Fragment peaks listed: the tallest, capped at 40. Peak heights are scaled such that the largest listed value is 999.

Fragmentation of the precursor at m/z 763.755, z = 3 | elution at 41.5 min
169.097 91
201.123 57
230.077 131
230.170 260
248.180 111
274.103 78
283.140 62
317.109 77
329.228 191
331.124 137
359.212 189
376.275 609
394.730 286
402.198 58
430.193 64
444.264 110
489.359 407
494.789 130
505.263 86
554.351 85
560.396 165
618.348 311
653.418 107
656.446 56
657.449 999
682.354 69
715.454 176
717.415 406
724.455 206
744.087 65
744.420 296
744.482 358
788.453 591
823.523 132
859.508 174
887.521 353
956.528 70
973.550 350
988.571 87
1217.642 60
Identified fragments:
376.275  y(1)+ +K(+229.16)
489.359  y(2)+ +L
560.396  y(3)+ +A
657.449  y(4)+ +P
329.228  y(4)++
744.482  y(5)+ +S
859.508  y(6)+ +D
973.550  y(7)+ +N
505.263  b(3)+ +(+229.16)-M(+15.99)GA
618.348  b(4)+ +I
717.415  b(5)+ +V
788.453  b(6)+ +A
887.521  b(7)+ +V
988.571  b(8)+ +T
1217.642  b(11)+ +GDG
956.528  y(7)-NH3+
554.351  b(4)-CH4SO+
653.418  b(5)-CH4SO+
724.455  b(6)-CH4SO+
823.523  b(7)-CH4SO+
169.097  int. PA
201.123  int. VT
230.077  int. ND
274.103  int. TGD
317.109  int. NDS
331.124  int. TGDG
230.170  cleaved tag
Proposed peptide: (+229.16)-M(+15.99)GAIVAVTGDGVNDSPALK(+229.16)
Conf.: 0.99
PTMs: a TMT 6/10/11-plex tag on the N-terminus, oxidation on M1 and a TMT 6/10/11-plex tag on K19 | Formula: C93[13C]8H171N23[15N]2O32S | Calculated monoisotopic mass: 2288.2452 Da | Matched intensity: 80% | Backbone bonds with an ion: 14 of 18 | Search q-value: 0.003 | From protein: Sodium/potassium-transporting ATPase subunit alpha (R4VGQ9) | Position in protein: 722-740 | Order taken from the database: M1-A3, G9-G11

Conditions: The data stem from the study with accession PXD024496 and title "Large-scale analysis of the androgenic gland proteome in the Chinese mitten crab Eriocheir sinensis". The biological material was derived from Eriocheir sinensis. Recorded for this sample: material: androgenic gland. Proteins were subjected to digestion with trypsin. Data were collected with HCD fragmentation on Q Exactive HF.